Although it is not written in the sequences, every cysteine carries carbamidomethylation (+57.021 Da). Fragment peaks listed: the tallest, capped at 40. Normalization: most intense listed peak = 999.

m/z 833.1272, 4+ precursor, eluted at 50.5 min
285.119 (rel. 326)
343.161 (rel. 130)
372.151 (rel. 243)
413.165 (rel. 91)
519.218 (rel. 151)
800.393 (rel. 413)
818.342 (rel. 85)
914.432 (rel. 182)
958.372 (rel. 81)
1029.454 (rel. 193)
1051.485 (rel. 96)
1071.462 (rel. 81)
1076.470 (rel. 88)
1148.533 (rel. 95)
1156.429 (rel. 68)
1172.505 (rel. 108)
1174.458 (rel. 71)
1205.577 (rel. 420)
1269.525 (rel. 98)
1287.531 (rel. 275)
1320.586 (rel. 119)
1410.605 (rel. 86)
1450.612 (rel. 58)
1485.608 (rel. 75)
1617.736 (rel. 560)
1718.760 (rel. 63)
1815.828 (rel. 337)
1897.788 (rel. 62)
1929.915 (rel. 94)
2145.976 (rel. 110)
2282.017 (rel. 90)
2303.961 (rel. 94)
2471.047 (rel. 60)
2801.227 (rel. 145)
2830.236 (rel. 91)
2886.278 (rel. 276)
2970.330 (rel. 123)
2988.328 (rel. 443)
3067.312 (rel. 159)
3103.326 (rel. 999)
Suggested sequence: NLDTGTTETDHSELPTPAEDGPHNPALFSHE
Posterior probability: 0.99
Mods: none | Chemical formula: C141H209N39O55 | Matched intensity: 51% | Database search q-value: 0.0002 | From protein: AMP-activated protein kinase glycogen-binding domain-containing protein (SMACR_07073, A0A8S8ZLW7) | Location: 1019-1049 | Organism: Sordaria macrospora | Precursor neutral mass: 3328.480 Da | Specificity: one end was not made by the enzyme | Order not fixed by the main ion series: N1-D3, G5-D10, H11-L14, P17-E19, P25-L27, H30-E31
Peak assignments:
| m/z | ion |
|---|---|
| 1617.74 | y15 |
| 1205.58 | y11 |
| 800.39 | y7 |
| 1815.83 | y17 |
| 285.12 | y2 |
| 2886.28 | y27 |
| 372.15 | y3 |
| 914.43 | y8 |
| 519.22 | y4 |
| 343.16 | b3 |
| 2970.33 | y28-NH3 |
| 1320.59 | y12 |
| 1051.49 | y9 |
| 1148.53 | y10 |
| 413.17 | int PAED |
| 2282.02 | y21 |
| 1718.76 | y16 |

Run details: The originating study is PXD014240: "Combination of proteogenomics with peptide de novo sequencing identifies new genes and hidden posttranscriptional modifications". Species of origin: Sordaria macrospora. Sample conditions: strain: R19027 (wild type); genotype: wild type; genome: PRJNA391581; material: mycelium; time: 7 days; medium: BMM liquid medium; method: trypsin digestion, pH 8. The protein sample was treated with trypsin for digestion.